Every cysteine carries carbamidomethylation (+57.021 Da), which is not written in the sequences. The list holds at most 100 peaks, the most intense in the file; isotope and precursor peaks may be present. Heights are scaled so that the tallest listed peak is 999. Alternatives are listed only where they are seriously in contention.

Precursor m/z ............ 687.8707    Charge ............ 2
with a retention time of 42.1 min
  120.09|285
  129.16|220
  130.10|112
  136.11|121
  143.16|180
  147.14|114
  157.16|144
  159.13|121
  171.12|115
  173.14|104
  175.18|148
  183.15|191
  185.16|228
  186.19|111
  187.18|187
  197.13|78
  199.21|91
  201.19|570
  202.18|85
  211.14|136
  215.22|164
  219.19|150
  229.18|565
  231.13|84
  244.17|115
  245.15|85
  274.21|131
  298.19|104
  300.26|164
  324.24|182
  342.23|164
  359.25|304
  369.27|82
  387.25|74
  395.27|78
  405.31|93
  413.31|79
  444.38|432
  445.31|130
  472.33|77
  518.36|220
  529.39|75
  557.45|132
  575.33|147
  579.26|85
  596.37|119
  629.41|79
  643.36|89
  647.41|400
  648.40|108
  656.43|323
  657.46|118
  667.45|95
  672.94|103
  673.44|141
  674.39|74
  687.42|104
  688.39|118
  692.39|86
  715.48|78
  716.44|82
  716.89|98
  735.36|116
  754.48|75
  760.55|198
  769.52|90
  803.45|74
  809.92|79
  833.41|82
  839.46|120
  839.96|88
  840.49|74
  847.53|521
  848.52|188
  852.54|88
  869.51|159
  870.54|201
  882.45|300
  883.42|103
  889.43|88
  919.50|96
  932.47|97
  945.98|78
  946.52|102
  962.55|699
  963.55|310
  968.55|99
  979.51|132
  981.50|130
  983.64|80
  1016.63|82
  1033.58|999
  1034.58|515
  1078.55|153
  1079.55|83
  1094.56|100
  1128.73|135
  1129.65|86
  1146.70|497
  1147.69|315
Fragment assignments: 175.18 y1 +R, 274.21 y2 +V, 405.31 y3 +M, 518.36 y4 +L, 647.41 y5 +E, 760.55 y6 +I, 847.53 y7 +S, 962.55 y8 +D, 1033.58 y9 +A, 1146.70 y10 +I, 229.18 b2 +EV, 342.23 b3 +I, 413.31 b4 +A, 157.16 y1-H2O, 387.25 y3-H2O, 629.41 y5-H2O, 211.14 b2-H2O, 324.24 b3-H2O, 395.27 b4-H2O, 839.46 b8-H2O, 201.19 a2, 648.40 y5 iso1, 848.52 y7 iso1, 963.55 y8 iso1, 1034.58 y9 iso1, 1147.69 y10 iso1
Best match: EVIADSIELMVR (confident)
Modifications: none
Chemical formula: C59H103N15O20S
Bond coverage: 10 of 11
Protein: Dihydroxy-acid dehydratase (ilvD, A9A271)
Protein positions: 98-109
Observed mass: 1373.727 Da
Order not shown by the fragments: E1-V2

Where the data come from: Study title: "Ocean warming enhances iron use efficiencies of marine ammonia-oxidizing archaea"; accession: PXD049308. Sampled organism(s): Nitrosopumilus maritimus SCM1. Conditions of this sample: strain: SCM1; material: whole cells; medium: trace metal clean medium with 1 mM ammonia. The digesting enzyme was trypsin. The measurements were made on Orbitrap Fusion. Fragment tolerance: 0.5 m/z.